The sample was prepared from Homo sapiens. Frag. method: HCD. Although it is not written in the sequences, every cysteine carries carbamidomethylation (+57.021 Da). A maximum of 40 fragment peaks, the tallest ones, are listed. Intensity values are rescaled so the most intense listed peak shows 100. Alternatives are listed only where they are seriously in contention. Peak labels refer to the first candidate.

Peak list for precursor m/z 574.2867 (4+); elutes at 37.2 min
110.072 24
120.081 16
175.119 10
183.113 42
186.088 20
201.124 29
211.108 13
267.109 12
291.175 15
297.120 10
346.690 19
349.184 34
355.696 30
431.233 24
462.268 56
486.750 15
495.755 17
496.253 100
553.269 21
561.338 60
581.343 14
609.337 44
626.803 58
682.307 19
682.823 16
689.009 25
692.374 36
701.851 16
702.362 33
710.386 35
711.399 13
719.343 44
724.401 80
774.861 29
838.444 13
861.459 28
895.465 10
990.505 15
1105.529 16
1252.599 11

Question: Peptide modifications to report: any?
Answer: No modifications to list.

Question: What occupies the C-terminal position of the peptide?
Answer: R (arginine).

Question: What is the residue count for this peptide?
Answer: It contains 20 residues.

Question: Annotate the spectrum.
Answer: immonium H 110.072 | immonium F 120.081 | y1 175.119 | internal-QG 186.088 | a2 201.124 | b2-H2O 211.108 | internal-EH 267.109 | y3 349.184 | y7^2 431.233 | y4 462.268 | y8-H2O^2 486.750 | y8^2 495.755 | y9^2 553.269 | y5 561.338 | y10^2 626.803 | b7-H2O 711.399 | y12^2 719.343 | y6 724.401 | y13-NH3^2 774.861 | y7 861.459 | y8 990.505 | y9 1105.529 | y10 1252.599

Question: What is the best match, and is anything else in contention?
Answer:
* LDASKITQGQFDEHYVLSSR [90%]

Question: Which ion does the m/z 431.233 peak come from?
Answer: The ion y7^2 gives the peak at m/z 431.233; it corresponds to the last 7 residues (HYVLSSR), charge 2+.

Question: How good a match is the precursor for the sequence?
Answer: The expected m/z is 574.2907, making the error -7.0 ppm.

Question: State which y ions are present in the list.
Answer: y1, y3, y4, y5, y6, y7, y8, y9, y10 and y12.